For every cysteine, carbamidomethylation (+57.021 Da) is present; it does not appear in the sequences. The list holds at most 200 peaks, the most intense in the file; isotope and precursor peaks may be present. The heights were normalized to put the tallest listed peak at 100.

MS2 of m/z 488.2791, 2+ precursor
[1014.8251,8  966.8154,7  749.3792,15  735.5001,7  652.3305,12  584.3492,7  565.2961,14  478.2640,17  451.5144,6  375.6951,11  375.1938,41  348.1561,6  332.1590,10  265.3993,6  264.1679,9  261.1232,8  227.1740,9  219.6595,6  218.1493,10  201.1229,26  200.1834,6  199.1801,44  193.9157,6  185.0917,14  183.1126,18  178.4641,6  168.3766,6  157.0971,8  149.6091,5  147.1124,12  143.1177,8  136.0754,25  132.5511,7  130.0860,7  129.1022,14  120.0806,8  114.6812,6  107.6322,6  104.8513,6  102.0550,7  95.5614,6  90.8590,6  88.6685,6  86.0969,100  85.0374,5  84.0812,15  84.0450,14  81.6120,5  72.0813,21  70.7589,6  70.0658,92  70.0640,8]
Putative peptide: LLPSSPYAK
How sure: 0.99
Mass error: -0.0 ppm
Share of listed intensity explained: 70%
Bond coverage: 6 of 8
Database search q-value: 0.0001
Source protein: Glutathione S-transferase omega (GSTO1, A0A671WJM6)
Position in protein: 100-108
Species: Sparus aurata
Observed mass: 974.544 Da
Order not fixed by the main ion series: P6-Y7
Peak annotations: y(1) (147.1124) | y(2) (218.1493) | y(4) (478.2640) | y(5) (565.2961) | y(6) (652.3305) | y(7) (749.3792) | y(7)^2 (375.1938) | b(2) (227.1740) | y(1)-H2O (129.1022) | y(1)-NH3 (130.0860) | y(2)-NH3 (201.1229) | a(2) (199.1801) | int(PS-CO) (157.0971) | int(PS) (185.0917) | int(PY) (261.1232) | int(PYA) (332.1590) | int(SPY) (348.1561) | imm P (70.0658) | imm K-NH3 (84.0812) | imm L/I (86.0969) | imm Y (136.0754) | a(2) M+1 (200.1834) | y(7)^2 M+1 (375.6951)

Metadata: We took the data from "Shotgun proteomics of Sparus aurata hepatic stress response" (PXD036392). Sample species: Sparus aurata. Experimental condition: material: liver; trial: net handling; time: 45 days. Protease used: trypsin. Which instrument? Q Exactive.